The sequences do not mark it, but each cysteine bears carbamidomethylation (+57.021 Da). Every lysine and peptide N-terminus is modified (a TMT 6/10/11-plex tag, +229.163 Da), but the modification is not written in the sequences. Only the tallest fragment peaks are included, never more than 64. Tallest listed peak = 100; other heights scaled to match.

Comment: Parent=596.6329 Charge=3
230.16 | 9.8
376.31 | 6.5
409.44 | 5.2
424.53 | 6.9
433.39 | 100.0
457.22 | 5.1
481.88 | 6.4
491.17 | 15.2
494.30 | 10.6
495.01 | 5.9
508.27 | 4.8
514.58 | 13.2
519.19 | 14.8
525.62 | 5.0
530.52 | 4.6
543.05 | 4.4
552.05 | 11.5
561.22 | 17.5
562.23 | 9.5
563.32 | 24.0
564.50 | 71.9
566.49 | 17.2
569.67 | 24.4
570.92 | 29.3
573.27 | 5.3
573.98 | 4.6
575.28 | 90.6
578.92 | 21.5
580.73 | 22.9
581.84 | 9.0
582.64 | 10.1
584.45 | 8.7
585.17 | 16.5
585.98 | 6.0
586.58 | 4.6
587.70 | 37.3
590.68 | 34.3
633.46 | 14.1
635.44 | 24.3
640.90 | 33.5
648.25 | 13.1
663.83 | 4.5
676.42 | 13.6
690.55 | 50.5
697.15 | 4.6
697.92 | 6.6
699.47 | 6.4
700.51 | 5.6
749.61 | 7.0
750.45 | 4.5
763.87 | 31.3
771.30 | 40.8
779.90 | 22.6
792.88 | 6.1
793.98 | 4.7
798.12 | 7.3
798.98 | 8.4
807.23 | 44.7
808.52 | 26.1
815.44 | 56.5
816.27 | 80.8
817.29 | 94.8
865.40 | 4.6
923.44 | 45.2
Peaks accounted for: [(508.27, "y4"), (865.40, "y5 +K"), (433.39, "y5^2+"), (570.92, "y7^2+ +CD"), (635.44, "y8^2+ +E"), (519.19, "b2 +CE"), (648.25, "b3 +E"), (808.52, "b4 +C"), (923.44, "b5 +D"), (640.90, "b6^2+ +K"), (690.55, "b7^2+ +V"), (763.87, "b8^2+ +F"), (807.23, "b9^2+ +S"), (590.68, "p-H2O^3+")]
Suggested sequence: CEECDKVFSR (confident)
Chemical formula: C69[13C]8H124N18[15N]2O24S2 | Calculated monoisotopic mass: 1786.8748 Da | Order not shown by the fragments: C1-E2

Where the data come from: Material from Homo sapiens was analysed. Recorded for this sample: run type: fraction series; material: hiPSC-derived pancreatic endocrine cells and adult pancreatic islets (mixed in TMT pool); extract: basic pH reversed-phase peptide fraction. The proteins underwent trypsin digestion. The spectra come from Orbitrap Fusion, and fragmentation was by CID. MS2 resolution: low (0.5 m/z tolerance).